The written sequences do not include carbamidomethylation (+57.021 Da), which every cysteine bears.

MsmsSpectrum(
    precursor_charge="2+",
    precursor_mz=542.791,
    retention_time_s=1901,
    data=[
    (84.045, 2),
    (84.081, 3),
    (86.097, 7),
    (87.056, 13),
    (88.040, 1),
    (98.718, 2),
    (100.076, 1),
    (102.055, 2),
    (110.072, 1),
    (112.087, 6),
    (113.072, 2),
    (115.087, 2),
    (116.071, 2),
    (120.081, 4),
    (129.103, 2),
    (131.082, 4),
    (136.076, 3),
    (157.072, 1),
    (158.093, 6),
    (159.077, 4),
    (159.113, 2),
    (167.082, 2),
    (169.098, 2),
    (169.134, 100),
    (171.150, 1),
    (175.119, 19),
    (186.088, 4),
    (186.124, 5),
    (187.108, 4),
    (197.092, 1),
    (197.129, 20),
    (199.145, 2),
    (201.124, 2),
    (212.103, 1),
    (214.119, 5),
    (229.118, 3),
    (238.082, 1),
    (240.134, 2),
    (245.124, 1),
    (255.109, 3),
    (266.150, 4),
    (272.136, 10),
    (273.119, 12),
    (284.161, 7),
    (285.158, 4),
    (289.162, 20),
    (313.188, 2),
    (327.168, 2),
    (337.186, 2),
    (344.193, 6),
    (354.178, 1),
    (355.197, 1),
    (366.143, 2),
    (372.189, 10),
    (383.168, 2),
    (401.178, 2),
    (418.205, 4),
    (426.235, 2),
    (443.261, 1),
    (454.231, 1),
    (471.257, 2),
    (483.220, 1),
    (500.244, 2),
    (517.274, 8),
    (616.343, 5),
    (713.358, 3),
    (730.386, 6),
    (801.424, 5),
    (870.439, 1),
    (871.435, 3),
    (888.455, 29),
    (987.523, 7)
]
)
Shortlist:
1. PVSANVVENR: 0.99
PTMs: none
Formula: C45H77N15O16
Theoretical neutral mass: 1083.5673 Da
Intensity explained: 85%
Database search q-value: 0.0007
Cleavage: one end was not made by the enzyme
Residues whose order the peaks leave open: none
Interpreted peaks: 84.045 imm E-H2O | 87.056 imm N | 102.055 imm E | 112.087 imm R-NH3 | 131.082 int(SA-CO) | 158.093 y1-NH3+ | 159.077 int(SA) | 159.113 int(VS-CO) | 169.098 int(VS-H2O) | 169.134 a2+ | 171.150 int(VV-CO) | 175.119 y1+ | 186.088 int(AN) | 186.124 int(NV-CO) | 187.108 int(VS) | 197.129 b2+ | 199.145 int(VV) | 201.124 int(VE-CO) | 214.119 int(NV) | 229.118 int(VE) | 255.109 int(SAN-H2O) | 266.150 b3-H2O+ | 272.136 y2-NH3+ | 273.119 int(SAN) | 284.161 b3+ | 285.158 int(ANV) | 289.162 y2+ | 313.188 int(NVV) | 337.186 b4-H2O+ | 355.197 b4+ | 372.189 int(VSAN) | 401.178 y3-NH3+ | 418.205 y3+ | 500.244 y4-NH3+ | 517.274 y4+ | 616.343 y5+ | 713.358 y6-NH3+ | 730.386 y6+ | 801.424 y7+ | 870.439 y8-H2O+ | 871.435 y8-NH3+ | 888.455 y8+ | 987.523 y9+

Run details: The proteins had been digested by trypsin. Acquired with HCD fragmentation.